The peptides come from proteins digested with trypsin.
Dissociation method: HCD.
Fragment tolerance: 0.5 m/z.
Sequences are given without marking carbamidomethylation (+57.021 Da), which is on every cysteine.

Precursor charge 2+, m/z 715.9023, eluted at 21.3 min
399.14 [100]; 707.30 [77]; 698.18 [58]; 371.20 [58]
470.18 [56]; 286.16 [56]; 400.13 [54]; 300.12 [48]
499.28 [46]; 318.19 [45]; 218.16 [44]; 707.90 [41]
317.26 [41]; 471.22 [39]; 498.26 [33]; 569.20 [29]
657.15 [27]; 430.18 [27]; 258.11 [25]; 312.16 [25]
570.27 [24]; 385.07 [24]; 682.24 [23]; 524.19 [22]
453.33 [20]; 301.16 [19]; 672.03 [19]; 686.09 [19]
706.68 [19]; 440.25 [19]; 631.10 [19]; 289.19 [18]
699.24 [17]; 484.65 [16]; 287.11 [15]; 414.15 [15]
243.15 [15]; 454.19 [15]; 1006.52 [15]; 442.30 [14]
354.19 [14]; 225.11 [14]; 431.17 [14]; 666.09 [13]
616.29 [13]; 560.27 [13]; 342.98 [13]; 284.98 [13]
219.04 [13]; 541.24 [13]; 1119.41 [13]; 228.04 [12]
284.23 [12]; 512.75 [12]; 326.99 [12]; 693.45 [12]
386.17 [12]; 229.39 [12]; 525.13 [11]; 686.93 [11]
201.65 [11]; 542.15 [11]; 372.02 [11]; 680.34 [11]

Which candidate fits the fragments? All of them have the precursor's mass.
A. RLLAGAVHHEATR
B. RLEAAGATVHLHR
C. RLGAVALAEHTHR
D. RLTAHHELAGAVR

The answer is B. Number of matched b and y ions: 2 for A, 9 for B, 5 for C and 2 for D.

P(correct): 95%
Assignments: {"312.16": "y2", "399.14": "b3", "470.18": "b4", "541.24": "b5", "1006.52": "b10", "1119.41": "b11", "524.19": "b5-17", "371.20": "a3", "442.30": "a4", "707.30": "precursor-18^2"}